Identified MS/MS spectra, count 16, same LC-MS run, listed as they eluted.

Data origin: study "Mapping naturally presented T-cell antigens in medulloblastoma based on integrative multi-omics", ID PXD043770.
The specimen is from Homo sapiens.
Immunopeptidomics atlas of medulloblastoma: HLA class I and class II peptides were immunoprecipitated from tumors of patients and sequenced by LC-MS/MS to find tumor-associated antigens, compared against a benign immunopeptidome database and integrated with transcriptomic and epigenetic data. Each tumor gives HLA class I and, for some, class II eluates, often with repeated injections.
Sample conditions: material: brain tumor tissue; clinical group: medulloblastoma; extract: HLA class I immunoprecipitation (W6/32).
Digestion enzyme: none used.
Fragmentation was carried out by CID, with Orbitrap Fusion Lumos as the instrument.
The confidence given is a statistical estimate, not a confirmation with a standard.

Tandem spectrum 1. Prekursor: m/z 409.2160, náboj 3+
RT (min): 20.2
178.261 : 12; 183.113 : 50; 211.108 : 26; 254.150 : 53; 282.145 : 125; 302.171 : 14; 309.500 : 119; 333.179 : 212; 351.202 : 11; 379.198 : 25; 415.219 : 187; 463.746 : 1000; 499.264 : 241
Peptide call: EVAPPEYHRK [highly likely]
Labelled peaks: 211.11 [b2-H2O+]; 282.15 [b3-H2O+]; 302.17 [y4++]; 309.50 [y7+++]; 333.18 [y8+++]; 379.20 [b4-H2O+]; 415.22 [y6++]; 463.75 [y7++]; 499.26 [y8++]

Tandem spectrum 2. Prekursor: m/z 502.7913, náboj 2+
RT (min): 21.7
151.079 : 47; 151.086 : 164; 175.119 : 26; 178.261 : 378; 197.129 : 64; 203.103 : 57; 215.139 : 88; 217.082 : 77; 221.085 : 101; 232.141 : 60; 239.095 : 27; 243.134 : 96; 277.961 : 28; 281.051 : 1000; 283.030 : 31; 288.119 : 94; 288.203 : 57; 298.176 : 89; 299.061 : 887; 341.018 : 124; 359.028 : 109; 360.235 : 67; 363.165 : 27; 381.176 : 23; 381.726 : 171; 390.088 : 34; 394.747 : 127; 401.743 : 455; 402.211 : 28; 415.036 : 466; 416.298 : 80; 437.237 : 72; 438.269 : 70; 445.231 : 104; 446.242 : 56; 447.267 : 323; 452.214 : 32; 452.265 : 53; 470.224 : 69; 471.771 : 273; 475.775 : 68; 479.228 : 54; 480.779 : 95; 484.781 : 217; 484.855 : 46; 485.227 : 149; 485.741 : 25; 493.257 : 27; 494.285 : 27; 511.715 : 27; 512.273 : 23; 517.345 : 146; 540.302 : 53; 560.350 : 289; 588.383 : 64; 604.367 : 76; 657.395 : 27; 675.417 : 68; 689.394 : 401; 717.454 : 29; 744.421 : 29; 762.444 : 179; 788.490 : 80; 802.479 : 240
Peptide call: TTIEISKGR [almost certain]
Labelled peaks: 175.12 [y1+]; 203.10 [b2+]; 232.14 [y2+]; 298.18 [b3-H2O+]; 360.24 [y3+]; 401.74 [y7++]; 445.23 [b4+]; 447.27 [y4+]; 452.27 [y8++]; 540.30 [b5-H2O+]; 560.35 [y5+]; 689.39 [y6+]; 802.48 [y7+]

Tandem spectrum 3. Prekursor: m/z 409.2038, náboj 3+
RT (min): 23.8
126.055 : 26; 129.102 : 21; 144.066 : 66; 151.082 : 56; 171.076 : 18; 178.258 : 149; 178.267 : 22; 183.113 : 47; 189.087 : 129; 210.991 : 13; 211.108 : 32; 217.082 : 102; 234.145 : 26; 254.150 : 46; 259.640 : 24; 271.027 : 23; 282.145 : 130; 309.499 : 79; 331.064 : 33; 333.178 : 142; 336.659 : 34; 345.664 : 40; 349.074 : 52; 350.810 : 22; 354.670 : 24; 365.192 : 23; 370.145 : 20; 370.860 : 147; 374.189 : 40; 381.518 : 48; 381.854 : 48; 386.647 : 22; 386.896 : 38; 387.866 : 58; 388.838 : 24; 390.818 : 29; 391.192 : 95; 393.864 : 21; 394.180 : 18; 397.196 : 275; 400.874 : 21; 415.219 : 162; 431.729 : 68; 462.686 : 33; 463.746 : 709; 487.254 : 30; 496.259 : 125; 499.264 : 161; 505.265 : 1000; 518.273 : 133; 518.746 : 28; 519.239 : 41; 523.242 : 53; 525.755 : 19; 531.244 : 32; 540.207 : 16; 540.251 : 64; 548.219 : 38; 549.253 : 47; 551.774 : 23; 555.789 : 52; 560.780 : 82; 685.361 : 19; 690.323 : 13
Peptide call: DTFRSTFHSK [almost certain]
Labelled peaks: 129.10 [y1-H2O+]; 189.09 [a2+]; 217.08 [b2+]; 234.15 [y2+]; 259.64 [y4++]; 345.66 [b6-H2O++]; 354.67 [b6++]; 370.86 [y9+++]; 431.73 [y7++]; 496.26 [y8-H2O++]; 505.27 [y8++]; 518.27 [y4+]; 531.24 [b9-H2O++]; 540.25 [b9++]; 555.79 [y9++]; 690.32 [b6-H2O+]

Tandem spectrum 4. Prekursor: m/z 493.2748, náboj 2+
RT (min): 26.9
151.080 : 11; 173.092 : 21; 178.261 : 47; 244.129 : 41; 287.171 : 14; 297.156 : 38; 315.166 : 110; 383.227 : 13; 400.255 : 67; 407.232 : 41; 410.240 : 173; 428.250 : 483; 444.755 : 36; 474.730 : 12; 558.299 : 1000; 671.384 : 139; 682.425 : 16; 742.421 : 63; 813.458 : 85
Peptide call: TAAAIPTNAR [highly likely]
Labelled peaks: 173.09 [b2+]; 244.13 [b3+]; 287.17 [a4+]; 297.16 [b4-H2O+]; 315.17 [b4+]; 383.23 [internal AIPT]; 400.26 [a5+]; 407.23 [y8++]; 410.24 [b5-H2O+]; 428.25 [b5+]; 558.30 [y5+]; 671.38 [y6+]; 742.42 [y7+]; 813.46 [y8+]

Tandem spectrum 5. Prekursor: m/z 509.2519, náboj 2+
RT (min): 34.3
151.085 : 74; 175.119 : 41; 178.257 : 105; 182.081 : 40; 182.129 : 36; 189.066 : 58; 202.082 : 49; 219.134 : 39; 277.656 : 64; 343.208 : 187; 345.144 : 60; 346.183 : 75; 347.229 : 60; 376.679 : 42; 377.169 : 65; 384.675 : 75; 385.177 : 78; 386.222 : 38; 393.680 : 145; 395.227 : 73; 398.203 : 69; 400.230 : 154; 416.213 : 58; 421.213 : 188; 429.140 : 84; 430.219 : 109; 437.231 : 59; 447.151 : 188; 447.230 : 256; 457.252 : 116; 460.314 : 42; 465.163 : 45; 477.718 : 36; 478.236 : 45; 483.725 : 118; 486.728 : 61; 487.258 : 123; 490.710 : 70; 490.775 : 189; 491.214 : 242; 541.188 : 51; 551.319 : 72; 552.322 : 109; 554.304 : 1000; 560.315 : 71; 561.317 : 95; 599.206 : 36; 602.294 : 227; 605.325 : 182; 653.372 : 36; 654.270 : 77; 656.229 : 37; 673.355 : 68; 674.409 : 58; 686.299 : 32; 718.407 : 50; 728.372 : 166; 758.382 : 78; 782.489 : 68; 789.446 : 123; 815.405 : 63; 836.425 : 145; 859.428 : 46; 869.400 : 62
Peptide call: SATGVTRYY [almost certain]
Labelled peaks: 182.08 [y1+]; 345.14 [y2+]; 398.20 [b5-H2O+]; 416.21 [b5+]; 421.21 [y7-H2O++]; 430.22 [y7++]; 602.29 [y4+]; 758.38 [y6+]; 836.43 [b8+]; 859.43 [y7+]

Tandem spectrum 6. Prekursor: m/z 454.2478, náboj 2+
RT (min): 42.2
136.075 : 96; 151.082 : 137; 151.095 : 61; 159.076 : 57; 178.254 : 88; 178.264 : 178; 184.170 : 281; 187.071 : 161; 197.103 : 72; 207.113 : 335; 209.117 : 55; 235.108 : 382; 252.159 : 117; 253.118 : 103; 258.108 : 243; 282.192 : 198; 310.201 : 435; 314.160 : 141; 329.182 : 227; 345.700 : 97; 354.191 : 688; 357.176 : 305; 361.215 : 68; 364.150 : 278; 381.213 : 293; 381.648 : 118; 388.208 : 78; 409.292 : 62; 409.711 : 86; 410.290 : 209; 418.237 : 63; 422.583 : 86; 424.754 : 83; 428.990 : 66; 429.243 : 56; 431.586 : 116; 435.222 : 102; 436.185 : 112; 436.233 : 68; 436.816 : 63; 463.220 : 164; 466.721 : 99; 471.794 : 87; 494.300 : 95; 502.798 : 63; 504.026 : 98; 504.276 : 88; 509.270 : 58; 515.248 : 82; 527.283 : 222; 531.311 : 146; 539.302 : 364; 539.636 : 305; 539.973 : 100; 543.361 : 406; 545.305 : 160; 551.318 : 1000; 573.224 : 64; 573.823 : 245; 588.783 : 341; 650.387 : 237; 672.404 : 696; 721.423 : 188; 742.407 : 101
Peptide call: GEAVGIKSF [almost certain]
Labelled peaks: 159.08 [a2+]; 187.07 [b2+]; 235.11 [y2-H2O+]; 253.12 [y2+]; 258.11 [b3+]; 329.18 [a4+]; 357.18 [b4+]; 361.22 [y7++]; 381.21 [y3+]; 494.30 [y4+]; 509.27 [b6-H2O+]; 527.28 [b6+]; 551.32 [y5+]; 650.39 [y6+]; 721.42 [y7+]; 742.41 [b8+]

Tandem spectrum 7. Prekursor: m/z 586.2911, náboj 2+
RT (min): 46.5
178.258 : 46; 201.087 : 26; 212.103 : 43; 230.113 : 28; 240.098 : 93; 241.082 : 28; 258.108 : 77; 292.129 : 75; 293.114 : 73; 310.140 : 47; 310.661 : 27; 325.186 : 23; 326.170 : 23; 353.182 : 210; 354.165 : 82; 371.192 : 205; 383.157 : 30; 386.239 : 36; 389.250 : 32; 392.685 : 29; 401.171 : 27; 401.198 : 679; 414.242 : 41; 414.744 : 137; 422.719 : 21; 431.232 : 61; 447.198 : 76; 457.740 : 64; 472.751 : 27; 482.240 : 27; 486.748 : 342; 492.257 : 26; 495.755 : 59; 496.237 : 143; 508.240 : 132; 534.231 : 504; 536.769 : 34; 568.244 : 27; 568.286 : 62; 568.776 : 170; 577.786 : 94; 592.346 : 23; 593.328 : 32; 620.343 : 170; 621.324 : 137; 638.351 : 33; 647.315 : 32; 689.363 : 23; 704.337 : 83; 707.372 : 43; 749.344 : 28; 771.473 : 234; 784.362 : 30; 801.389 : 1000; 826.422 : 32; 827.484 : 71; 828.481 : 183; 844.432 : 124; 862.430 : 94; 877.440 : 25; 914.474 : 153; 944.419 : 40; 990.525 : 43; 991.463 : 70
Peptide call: QELPGLSHQY [almost certain]
Labelled peaks: 230.11 [a2+]; 240.10 [b2-H2O+]; 241.08 [b2-NH3+]; 258.11 [b2+]; 292.13 [y2-H2O+]; 293.11 [y2-NH3+]; 310.14 [y2+]; 353.18 [b3-H2O+]; 354.17 [b3-NH3+]; 371.19 [b3+]; 392.69 [y7-NH3++]; 401.20 [y7++]; 422.72 [b8-H2O++]; 447.20 [y3+]; 457.74 [y8++]; 486.75 [b9-H2O++]; 492.26 [internal PGLSH]; 495.76 [b9++]; 508.24 [b5-NH3+]; 534.23 [y4+]; 620.34 [b6-H2O+]; 621.32 [b6-NH3+]; 638.35 [b6+]; 647.32 [y5+]; 704.34 [y6+]; 707.37 [b7-H2O+]; 784.36 [y7-NH3+]; 801.39 [y7+]; 844.43 [b8-H2O+]; 914.47 [y8+]

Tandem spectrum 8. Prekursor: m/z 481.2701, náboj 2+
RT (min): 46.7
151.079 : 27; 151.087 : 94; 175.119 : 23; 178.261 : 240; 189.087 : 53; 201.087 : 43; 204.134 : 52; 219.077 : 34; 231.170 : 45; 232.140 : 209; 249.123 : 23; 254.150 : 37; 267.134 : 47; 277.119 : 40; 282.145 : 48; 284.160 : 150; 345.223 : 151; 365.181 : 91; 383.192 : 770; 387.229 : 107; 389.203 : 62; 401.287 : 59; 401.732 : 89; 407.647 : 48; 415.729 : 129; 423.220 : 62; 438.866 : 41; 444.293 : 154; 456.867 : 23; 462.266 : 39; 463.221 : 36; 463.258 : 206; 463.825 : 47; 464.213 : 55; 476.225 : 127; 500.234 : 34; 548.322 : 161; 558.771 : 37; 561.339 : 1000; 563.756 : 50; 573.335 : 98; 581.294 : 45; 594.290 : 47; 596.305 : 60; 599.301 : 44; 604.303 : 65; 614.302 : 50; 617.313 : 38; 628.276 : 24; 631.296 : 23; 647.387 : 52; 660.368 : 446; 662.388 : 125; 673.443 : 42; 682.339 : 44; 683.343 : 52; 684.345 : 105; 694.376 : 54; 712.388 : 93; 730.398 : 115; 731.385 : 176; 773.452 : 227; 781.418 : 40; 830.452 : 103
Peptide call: STISEVLGR [almost certain]
Labelled peaks: 175.12 [y1+]; 189.09 [b2+]; 232.14 [y2+]; 284.16 [b3-H2O+]; 345.22 [y3+]; 387.23 [y7++]; 389.20 [b4+]; 444.29 [y4+]; 500.23 [b5-H2O+]; 573.34 [y5+]; 599.30 [b6-H2O+]; 617.31 [b6+]; 660.37 [y6+]; 712.39 [b7-H2O+]; 730.40 [b7+]; 773.45 [y7+]

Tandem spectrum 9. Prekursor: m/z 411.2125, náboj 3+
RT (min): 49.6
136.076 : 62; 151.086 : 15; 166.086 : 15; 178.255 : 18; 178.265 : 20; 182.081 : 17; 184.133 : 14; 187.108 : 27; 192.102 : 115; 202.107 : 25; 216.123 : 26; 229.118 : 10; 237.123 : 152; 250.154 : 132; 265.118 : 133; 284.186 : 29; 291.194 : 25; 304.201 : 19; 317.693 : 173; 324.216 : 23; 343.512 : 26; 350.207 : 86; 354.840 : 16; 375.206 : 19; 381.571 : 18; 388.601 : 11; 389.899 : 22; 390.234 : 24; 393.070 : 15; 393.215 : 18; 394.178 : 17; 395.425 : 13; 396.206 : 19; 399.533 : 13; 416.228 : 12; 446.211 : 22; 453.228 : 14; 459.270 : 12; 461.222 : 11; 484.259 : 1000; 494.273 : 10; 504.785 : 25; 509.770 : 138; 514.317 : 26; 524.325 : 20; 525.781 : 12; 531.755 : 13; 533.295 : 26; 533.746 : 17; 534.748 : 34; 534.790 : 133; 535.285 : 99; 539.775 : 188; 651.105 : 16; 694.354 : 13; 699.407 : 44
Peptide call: YTFADGVFRR [highly likely]
Labelled peaks: 136.08 [Y immonium]; 237.12 [a2+]; 265.12 [b2+]; 317.69 [y5++]; 375.21 [y6++]; 394.18 [b3-H2O+]; 484.26 [y8++]; 525.78 [y9-H2O++]

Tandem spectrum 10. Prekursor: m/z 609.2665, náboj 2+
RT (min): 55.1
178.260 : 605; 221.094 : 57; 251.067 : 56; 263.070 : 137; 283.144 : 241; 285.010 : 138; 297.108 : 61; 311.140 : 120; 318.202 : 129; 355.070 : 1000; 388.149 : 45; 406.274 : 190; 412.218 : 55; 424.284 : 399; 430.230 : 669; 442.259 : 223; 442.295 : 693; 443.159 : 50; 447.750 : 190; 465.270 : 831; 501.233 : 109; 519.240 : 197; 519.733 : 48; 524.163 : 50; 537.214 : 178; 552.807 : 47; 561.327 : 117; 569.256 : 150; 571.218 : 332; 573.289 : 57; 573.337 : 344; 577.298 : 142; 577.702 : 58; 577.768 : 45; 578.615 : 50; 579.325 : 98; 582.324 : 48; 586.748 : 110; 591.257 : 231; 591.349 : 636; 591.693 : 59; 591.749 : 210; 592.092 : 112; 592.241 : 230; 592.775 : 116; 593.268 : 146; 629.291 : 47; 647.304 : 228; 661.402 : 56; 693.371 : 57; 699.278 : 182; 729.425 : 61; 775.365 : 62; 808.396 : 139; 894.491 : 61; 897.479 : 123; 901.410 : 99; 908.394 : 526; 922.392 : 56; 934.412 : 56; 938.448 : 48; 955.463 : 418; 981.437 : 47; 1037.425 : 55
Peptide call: DM(ox)FDNGSFLR [highly likely]
Labelled peaks: 263.07 [b2+]; 579.33 [y5+]; 693.37 [y6+]; 808.40 [y7+]; 955.46 [y8+]

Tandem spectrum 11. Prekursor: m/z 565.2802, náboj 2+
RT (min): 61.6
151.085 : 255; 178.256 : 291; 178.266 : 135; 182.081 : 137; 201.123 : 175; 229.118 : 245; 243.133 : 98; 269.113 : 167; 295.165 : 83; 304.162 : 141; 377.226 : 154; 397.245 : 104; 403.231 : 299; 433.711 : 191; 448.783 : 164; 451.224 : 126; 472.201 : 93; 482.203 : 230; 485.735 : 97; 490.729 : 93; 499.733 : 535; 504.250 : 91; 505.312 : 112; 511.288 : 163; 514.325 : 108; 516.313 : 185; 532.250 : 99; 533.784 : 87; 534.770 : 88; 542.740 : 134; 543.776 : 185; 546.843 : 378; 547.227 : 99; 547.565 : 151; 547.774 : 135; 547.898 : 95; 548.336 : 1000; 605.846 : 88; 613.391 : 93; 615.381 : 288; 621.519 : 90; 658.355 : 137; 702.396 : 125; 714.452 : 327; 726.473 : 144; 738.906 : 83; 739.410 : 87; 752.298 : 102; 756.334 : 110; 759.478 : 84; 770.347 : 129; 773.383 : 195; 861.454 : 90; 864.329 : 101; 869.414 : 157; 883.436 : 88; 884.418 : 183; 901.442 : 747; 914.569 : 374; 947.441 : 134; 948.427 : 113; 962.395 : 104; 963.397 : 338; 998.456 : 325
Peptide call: VEQDFHLEI [almost certain]
Labelled peaks: 201.12 [a2+]; 229.12 [b2+]; 243.13 [y2-H2O+]; 451.22 [y7++]; 472.20 [b4+]; 490.73 [b8-H2O++]; 499.73 [b8++]; 511.29 [y4+]; 658.36 [y5+]; 756.33 [b6+]; 773.38 [y6+]; 869.41 [b7+]; 883.44 [y7-H2O+]; 884.42 [y7-NH3+]; 901.44 [y7+]; 998.46 [b8+]

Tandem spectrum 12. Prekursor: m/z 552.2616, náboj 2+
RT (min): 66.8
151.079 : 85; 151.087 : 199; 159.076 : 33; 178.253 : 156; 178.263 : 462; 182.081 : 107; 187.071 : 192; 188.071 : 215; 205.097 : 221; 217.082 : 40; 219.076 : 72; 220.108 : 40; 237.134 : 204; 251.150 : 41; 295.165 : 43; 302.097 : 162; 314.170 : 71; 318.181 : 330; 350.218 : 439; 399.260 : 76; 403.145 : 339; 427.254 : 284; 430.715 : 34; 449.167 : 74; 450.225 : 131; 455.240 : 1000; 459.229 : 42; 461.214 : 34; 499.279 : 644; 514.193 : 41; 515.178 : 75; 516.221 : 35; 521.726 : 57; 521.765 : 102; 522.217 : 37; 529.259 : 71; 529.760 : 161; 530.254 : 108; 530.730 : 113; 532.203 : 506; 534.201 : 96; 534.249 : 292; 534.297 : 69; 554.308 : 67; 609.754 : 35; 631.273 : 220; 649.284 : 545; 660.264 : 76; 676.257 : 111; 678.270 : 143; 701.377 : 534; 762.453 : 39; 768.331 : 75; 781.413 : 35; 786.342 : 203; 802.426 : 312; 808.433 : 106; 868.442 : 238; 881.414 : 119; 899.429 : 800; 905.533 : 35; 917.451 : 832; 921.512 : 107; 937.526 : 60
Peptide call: GEDTFVHIW [almost certain]
Labelled peaks: 159.08 [a2+]; 187.07 [b2+]; 205.10 [y1+]; 217.08 [internal DT]; 237.13 [internal VH]; 251.15 [internal HI]; 302.10 [b3+]; 318.18 [y2+]; 350.22 [internal VHI]; 403.15 [b4+]; 455.24 [y3+]; 459.23 [y7++]; 532.20 [b5-H2O+]; 554.31 [y4+]; 631.27 [b6-H2O+]; 649.28 [b6+]; 701.38 [y5+]; 768.33 [b7-H2O+]; 786.34 [b7+]; 802.43 [y6+]; 881.41 [b8-H2O+]; 899.43 [b8+]; 917.45 [y7+]

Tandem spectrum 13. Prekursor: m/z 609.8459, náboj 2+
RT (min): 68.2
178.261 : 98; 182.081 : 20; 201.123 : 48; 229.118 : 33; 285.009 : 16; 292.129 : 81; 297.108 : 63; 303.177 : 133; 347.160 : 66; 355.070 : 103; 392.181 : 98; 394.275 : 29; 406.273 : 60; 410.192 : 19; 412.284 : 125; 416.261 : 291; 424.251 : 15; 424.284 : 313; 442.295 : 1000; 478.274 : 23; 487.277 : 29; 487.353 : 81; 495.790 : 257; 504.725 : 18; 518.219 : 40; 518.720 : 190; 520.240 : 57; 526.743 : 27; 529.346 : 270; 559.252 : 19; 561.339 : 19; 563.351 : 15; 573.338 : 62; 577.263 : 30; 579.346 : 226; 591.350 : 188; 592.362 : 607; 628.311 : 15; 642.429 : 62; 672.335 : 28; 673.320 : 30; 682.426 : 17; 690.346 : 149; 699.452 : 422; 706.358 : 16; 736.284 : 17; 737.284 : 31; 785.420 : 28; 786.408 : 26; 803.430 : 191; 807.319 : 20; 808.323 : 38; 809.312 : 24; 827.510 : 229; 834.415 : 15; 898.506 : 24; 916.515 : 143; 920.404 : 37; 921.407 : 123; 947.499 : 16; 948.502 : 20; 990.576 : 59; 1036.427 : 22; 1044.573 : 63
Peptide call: DLYQGLLLQR [almost certain]
Labelled peaks: 201.12 [a2+]; 229.12 [b2+]; 292.13 [internal YQ]; 303.18 [y2+]; 392.18 [b3+]; 416.26 [y3+]; 487.28 [y8-NH3++]; 495.79 [y8++]; 520.24 [b4+]; 529.35 [y4+]; 559.25 [b5-H2O+]; 577.26 [b5+]; 642.43 [y5+]; 672.34 [b6-H2O+]; 673.32 [b6-NH3+]; 682.43 [y6-NH3+]; 690.35 [b6+]; 699.45 [y6+]; 785.42 [b7-H2O+]; 786.41 [b7-NH3+]; 803.43 [b7+]; 827.51 [y7+]; 898.51 [b8-H2O+]; 916.52 [b8+]; 990.58 [y8+]; 1044.57 [b9+]

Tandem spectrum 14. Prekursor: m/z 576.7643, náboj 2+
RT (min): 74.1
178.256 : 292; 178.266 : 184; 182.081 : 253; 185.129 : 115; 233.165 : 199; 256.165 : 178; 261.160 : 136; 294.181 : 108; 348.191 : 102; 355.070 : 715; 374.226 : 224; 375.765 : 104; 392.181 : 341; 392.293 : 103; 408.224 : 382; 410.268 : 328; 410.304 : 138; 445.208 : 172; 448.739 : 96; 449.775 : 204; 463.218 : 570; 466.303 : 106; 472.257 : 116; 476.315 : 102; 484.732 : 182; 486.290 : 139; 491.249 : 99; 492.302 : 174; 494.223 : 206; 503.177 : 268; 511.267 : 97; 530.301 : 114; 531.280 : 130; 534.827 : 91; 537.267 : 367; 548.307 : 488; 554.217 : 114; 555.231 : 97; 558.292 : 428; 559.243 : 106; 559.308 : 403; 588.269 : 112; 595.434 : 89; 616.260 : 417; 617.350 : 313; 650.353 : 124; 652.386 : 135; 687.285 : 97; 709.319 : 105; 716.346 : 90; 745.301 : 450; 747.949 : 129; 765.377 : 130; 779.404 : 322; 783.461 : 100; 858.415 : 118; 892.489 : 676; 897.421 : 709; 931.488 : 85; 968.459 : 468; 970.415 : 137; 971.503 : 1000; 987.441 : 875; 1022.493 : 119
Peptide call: (pyro)-QEFDLENKF [almost certain]
Labelled peaks: 294.18 [y2+]; 408.22 [y3+]; 494.22 [b8++]; 503.18 [b4+]; 537.27 [y4+]; 588.27 [a5+]; 616.26 [b5+]; 650.35 [y5+]; 745.30 [b6+]; 765.38 [y6+]; 970.42 [b8-NH3+]; 987.44 [b8+]

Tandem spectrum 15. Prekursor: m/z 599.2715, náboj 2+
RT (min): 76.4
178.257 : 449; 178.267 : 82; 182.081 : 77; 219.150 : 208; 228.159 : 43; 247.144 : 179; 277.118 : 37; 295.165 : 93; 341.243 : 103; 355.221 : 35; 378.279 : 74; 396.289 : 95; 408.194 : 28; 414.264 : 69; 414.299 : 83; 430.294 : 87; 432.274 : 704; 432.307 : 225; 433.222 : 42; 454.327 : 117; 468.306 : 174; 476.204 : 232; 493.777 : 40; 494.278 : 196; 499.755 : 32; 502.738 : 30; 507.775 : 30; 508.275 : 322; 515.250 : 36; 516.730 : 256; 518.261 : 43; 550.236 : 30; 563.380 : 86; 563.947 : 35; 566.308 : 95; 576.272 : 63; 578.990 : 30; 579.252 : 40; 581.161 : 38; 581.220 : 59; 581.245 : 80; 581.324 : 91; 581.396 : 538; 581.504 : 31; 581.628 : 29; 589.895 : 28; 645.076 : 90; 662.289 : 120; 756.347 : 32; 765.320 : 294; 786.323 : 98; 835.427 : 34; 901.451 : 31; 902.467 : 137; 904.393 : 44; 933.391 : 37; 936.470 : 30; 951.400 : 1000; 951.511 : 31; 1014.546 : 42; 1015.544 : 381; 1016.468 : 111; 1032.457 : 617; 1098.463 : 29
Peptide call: VFWGEHFEF [almost certain]
Labelled peaks: 219.15 [a2+]; 247.14 [b2+]; 277.12 [y2-H2O+]; 433.22 [b3+]; 476.20 [y7++]; 516.73 [b8++]; 579.25 [y4+]; 756.35 [b6+]; 765.32 [y6+]; 933.39 [y7-H2O+]; 951.40 [y7+]; 1032.46 [b8+]; 1098.46 [y8+]

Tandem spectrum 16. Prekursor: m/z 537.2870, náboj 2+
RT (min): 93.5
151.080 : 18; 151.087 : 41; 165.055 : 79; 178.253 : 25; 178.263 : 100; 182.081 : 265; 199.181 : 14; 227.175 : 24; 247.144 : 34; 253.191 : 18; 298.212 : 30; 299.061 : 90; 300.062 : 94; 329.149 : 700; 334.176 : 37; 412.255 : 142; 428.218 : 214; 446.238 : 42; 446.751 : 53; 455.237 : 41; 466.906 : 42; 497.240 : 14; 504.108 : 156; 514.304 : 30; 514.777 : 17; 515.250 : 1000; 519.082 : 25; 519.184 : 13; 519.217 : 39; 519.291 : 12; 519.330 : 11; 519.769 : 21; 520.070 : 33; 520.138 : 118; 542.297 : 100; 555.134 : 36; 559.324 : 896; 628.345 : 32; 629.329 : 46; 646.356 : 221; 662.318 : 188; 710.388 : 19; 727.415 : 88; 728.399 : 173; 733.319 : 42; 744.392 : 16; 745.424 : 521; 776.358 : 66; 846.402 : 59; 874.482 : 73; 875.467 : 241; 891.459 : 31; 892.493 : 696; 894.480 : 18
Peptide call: LALNFSVFY [almost certain]
Labelled peaks: 182.08 [y1+]; 247.14 [internal VF]; 298.21 [b3+]; 329.15 [y2+]; 334.18 [internal FSV]; 412.26 [b4+]; 428.22 [y3+]; 446.24 [internal ALNF]; 497.24 [y4-H2O+]; 515.25 [y4+]; 542.30 [b5-NH3+]; 559.32 [b5+]; 628.35 [b6-H2O+]; 629.33 [b6-NH3+]; 646.36 [b6+]; 662.32 [y5+]; 727.42 [b7-H2O+]; 728.40 [b7-NH3+]; 745.42 [b7+]; 776.36 [y6+]; 874.48 [b8-H2O+]; 875.47 [b8-NH3+]; 892.49 [b8+]